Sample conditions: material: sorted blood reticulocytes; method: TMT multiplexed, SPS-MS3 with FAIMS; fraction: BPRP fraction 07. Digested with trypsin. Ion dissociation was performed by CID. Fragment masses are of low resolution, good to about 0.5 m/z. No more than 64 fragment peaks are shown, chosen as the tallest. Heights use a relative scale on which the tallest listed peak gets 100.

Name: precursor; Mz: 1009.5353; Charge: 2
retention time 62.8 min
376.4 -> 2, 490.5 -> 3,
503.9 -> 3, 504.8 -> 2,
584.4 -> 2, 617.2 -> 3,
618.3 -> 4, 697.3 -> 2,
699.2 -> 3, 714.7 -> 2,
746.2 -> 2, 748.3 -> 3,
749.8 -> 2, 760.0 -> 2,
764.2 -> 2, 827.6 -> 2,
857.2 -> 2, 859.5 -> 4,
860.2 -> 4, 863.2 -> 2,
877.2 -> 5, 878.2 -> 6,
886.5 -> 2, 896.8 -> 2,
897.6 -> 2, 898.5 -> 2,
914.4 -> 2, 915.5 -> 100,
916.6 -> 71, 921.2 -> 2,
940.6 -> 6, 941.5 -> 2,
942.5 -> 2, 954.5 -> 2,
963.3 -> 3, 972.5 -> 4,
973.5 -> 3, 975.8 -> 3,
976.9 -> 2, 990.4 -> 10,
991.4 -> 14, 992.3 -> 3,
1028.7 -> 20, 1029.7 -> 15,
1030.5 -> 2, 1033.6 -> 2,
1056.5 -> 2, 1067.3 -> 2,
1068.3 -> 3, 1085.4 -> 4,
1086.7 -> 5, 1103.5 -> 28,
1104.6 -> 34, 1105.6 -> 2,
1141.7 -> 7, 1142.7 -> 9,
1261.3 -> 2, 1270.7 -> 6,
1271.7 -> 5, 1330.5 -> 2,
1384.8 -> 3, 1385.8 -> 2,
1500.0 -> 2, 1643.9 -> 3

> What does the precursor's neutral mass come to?
It comes to 2017.056 Da, via (m/z − 1.00728) × 2.

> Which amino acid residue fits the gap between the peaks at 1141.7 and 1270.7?
A residue mass of 129.0, that of glutamate (E), matches the observed gap of 129.0.

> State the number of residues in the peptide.
A total of 16 residues.

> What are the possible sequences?
IYGADDIELLPEAQNK(tmt), 0.99

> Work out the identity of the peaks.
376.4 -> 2 [?], 490.5 -> 3 [y2],
503.9 -> 3 [?], 504.8 -> 2 [?],
584.4 -> 2 [?], 617.2 -> 3 [b6-H2O],
618.3 -> 4 [y3], 697.3 -> 2 [?],
699.2 -> 3 [?], 714.7 -> 2 [?],
746.2 -> 2 [?], 748.3 -> 3 [b7],
749.8 -> 2 [?], 760.0 -> 2 [?],
764.2 -> 2 [?], 827.6 -> 2 [?],
857.2 -> 2 [?], 859.5 -> 4 [b8-H2O],
860.2 -> 4 [?], 863.2 -> 2 [?],
877.2 -> 5 [b8], 878.2 -> 6 [?],
886.5 -> 2 [?], 896.8 -> 2 [?],
897.6 -> 2 [?], 898.5 -> 2 [y6-NH3],
914.4 -> 2 [?], 915.5 -> 100 [y6],
916.6 -> 71 [y6 isotope], 921.2 -> 2 [?],
940.6 -> 6 [?], 941.5 -> 2 [?],
942.5 -> 2 [?], 954.5 -> 2 [?],
963.3 -> 3 [?], 972.5 -> 4 [b9-H2O],
973.5 -> 3 [?], 975.8 -> 3 [?],
976.9 -> 2 [?], 990.4 -> 10 [b9],
991.4 -> 14 [?], 992.3 -> 3 [?],
1028.7 -> 20 [y7], 1029.7 -> 15 [y7 isotope],
1030.5 -> 2 [?], 1033.6 -> 2 [?],
1056.5 -> 2 [?], 1067.3 -> 2 [?],
1068.3 -> 3 [?], 1085.4 -> 4 [?],
1086.7 -> 5 [?], 1103.5 -> 28 [b10],
1104.6 -> 34 [?], 1105.6 -> 2 [?],
1141.7 -> 7 [y8], 1142.7 -> 9 [?],
1261.3 -> 2 [?], 1270.7 -> 6 [y9],
1271.7 -> 5 [y9 isotope], 1330.5 -> 2 [?],
1384.8 -> 3 [?], 1385.8 -> 2 [?],
1500.0 -> 2 [?], 1643.9 -> 3 [?]

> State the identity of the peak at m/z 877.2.
mz=877.2; ion=b8; description=the first 8 residues (IYGADDIE), charge 1+